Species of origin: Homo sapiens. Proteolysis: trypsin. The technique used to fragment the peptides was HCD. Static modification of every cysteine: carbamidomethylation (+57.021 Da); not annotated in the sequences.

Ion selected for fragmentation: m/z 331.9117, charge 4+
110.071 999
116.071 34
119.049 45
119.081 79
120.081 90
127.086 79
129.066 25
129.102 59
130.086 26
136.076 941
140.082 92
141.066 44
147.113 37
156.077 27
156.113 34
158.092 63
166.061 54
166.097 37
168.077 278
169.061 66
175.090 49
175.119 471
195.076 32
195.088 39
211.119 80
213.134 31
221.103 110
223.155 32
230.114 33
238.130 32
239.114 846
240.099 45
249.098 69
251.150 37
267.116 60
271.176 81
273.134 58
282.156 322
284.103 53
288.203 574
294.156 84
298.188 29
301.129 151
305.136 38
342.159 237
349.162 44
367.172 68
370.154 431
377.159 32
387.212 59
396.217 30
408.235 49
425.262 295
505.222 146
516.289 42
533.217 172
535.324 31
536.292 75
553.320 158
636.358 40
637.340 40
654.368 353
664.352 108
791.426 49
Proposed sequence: [Gln->pyro-Glu]-QGAMYHTQHLR
ID confidence: 0.99
PTMs: cyclisation to pyroglutamate on the N-terminus
Chemical formula: C57H85N19O16S
Monoisotopic mass: 1323.6142 Da
Mass error: +2.6 ppm
Explained intensity: 69%
Backbone bonds with an ion: 8 of 10
Protein: Tensin-1 (TNS1, Q9HBL0)
Residues: 579-589
Measured neutral mass: 1323.618 Da
Residues whose order the peaks leave open: Q1-G2, M4-Y5
Annotated peaks: {"imm(H)": 110.071, "GA internal": 129.066, "imm(Y)": 136.076, "a2": 141.066, "y1-NH3": 158.092, "b2": 169.061, "y1": 175.119, "HT-CO internal": 211.119, "y3²⁺": 213.134, "HT-H2O internal": 221.103, "HL-CO internal": 223.155, "TQ internal": 230.114, "HT internal": 239.114, "b3": 240.099, "HL internal": 251.150, "y2-NH3": 271.176, "YH-CO internal": 273.134, "y2": 288.203, "YH internal": 301.129, "HTQ-H2O internal": 349.162, "HTQ internal": 367.172, "y6-H2O²⁺": 387.212, "y6²⁺": 396.217, "y3-NH3": 408.235, "y3": 425.262, "MYHT internal": 533.217, "y4-NH3": 536.292, "y4": 553.320, "y5-H2O": 636.358, "y5-NH3": 637.340, "y5": 654.368, "y6": 791.426}